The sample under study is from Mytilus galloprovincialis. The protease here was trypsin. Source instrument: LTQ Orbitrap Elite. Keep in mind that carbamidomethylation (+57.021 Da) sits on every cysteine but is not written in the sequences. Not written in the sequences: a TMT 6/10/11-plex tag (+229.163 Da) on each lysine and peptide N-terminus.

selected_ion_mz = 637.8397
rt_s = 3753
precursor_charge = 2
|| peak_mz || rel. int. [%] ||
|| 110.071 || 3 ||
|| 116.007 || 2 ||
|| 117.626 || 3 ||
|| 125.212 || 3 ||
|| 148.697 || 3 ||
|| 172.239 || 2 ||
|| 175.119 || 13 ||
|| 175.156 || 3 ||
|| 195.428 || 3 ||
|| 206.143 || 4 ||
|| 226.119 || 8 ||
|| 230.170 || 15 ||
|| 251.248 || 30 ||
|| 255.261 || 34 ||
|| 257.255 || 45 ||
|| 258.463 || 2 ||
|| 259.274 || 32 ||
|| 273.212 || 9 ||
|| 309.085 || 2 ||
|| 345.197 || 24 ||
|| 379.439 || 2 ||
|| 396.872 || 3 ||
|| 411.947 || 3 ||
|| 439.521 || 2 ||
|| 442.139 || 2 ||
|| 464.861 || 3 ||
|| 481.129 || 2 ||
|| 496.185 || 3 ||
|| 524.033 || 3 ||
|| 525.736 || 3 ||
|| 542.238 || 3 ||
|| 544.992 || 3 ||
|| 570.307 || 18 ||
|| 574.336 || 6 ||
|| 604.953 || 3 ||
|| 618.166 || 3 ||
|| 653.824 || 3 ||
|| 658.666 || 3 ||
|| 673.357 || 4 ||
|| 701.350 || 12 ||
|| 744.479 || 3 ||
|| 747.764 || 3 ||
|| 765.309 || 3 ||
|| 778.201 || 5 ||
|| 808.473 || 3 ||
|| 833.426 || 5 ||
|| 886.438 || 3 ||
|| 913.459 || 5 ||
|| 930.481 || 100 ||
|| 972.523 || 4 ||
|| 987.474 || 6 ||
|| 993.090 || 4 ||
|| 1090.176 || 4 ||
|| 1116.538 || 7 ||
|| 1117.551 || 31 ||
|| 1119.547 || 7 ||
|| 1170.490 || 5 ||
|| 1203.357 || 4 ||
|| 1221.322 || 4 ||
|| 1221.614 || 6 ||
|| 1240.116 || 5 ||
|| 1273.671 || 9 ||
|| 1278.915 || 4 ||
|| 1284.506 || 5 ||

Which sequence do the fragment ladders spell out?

From precursor m/z 637.8397 and charge 2+, the neutral mass comes to 1273.665 Da.

Beginning at water plus a proton (19.018), read the y ions from the C-terminus:
y1 175.119: +156.101 = R
y 574.336: +399.217 = a gap (residues unknown)
y 833.426: +259.090 = a gap consistent with C(+57.02) + V, or M + Q
y 930.481: +97.055 = P
MH+ exceeds the last y ion by 344.19, corresponding to D with the terminal +229.16

b series read N-terminus first; origin at a proton (1.007):
b1 345.197: +344.190 = D with the terminal +229.16
b3 570.307: +225.110 = a gap consistent with P + Q
b4 701.350: +131.043 = M
b6 886.438: +185.088 = a gap consistent with A + N, or G + Q
b7 987.474: +101.036 = T
The gap from the last b ion to the whole peptide (MH+, less water) is 269.19, which corresponds to a gap consistent with L/I + R

Across the two ladders, b 570.307 to the complement of y 833.426: 128.05 = Q
Across the two ladders, b 987.474 to the complement of y 175.119: 113.09 = L/I

From these steps alone: DPQM{185.088}TLR. I and L are not distinguished.

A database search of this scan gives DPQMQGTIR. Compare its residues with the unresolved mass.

The gap of 185.088 is QG, calculated 185.080.
Its calculated mass is 1273.665 Da, and the precursor gives 1273.665.

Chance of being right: 0.99
Annotated peaks: y1 175.119; intact tag 230.170; b1 345.197; int(PQMQG) 542.238; b3 570.307; y5 574.336; a4 673.357; b4 701.350; y7 833.426; b6 886.438; y8-NH3 913.459; y8 930.481; b7 987.474